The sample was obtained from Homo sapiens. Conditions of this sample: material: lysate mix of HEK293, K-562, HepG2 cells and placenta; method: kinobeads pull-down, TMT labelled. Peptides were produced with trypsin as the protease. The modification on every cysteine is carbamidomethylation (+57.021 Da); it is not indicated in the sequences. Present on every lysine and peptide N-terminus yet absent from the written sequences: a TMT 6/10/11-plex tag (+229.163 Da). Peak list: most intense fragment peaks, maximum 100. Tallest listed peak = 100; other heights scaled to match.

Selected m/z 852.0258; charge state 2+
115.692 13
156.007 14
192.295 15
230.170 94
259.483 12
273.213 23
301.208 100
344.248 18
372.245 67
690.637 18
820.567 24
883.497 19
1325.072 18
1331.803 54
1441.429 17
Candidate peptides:
1. AAPLWDSKK	90%
Modified residues: only the fixed ones; Elemental formula: C71[13C]12H134N15[15N]3O19; Error: -0.9 ppm; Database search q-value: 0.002
Assigned peaks:
* 820.567 = y3
* 1331.803 = y7
* 301.208 = b1
* 372.245 = b2
* 883.497 = b6
* 273.213 = a1
* 344.248 = a2
* 230.170 = intact tag